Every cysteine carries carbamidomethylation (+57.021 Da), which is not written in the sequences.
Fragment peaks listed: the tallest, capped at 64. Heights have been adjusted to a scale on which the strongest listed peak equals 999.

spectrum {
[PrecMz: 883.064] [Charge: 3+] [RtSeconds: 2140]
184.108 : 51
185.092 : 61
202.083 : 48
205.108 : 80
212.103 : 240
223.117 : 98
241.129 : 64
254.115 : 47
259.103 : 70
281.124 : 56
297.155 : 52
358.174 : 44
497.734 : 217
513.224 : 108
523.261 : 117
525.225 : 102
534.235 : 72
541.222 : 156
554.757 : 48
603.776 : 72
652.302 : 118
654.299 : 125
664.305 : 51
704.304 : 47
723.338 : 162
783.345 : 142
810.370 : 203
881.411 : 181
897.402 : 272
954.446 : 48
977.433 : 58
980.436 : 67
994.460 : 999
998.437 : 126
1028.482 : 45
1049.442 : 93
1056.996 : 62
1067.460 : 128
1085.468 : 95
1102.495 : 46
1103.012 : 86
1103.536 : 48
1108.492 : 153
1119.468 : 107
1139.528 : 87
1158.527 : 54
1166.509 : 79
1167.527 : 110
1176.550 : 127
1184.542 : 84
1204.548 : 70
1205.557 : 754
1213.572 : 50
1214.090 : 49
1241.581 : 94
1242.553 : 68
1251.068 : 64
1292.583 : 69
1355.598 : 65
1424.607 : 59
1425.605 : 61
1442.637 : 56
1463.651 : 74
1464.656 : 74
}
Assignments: 523.261 = y(4) | 652.302 = y(5) +E | 723.338 = y(6) +A | 810.370 = y(7) +S | 994.460 = y(9) +PS | 497.734 = y(9) 2+ | 1108.492 = y(10) +N | 554.757 = y(10) 2+ | 1205.557 = y(11) +P | 1292.583 = y(12) +S | 1463.651 = y(14) +GN | 541.222 = b(5) | 654.299 = b(6) +L | 783.345 = b(7) +E | 897.402 = b(8) +N | 998.437 = b(9) +T | 1085.468 = b(10) +S | 1184.542 = b(11) +V | 1241.581 = b(12) +G | 1355.598 = b(13) +N | 1442.637 = b(14) +S | 977.433 = y(9)-NH3 | 980.436 = b(9)-H2O | 1067.460 = b(10)-H2O | 534.235 = b(10)-H2O 2+ | 1166.509 = b(11)-H2O | 1167.527 = b(11)-NH3 | 1424.607 = b(14)-H2O | 1425.605 = b(14)-NH3 | 513.224 = a(5) | 184.108 = internal PN-CO | 185.092 = internal SP | 202.083 = internal NS | 212.103 = internal PN | 259.103 = internal GNS | 358.174 = internal SVGN | 1464.656 = y(14) iso1
Candidate peptides:
1. SVCGHLENTSVGNSPNPSSAENSFR (0.99)
Molecular formula: C107H167N35O42S
Theoretical neutral mass: 2646.1729 Da
Matched intensity: 74%
Cleavages seen: 16 of 24
Measured neutral mass: 2646.170 Da

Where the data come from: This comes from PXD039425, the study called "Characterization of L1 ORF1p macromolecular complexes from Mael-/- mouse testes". Taxon: Mus musculus. Recorded for this sample: strain: C57BL/6; material: testis extract; genotype: Mael knockout; time: 3 months of age; treatment: anti-ORF1p immunoprecipitation; extract: 300 mM KCl wash; rnase treatment: none. Digestion was done with trypsin. Instrument = Q Exactive; fragmentation = HCD.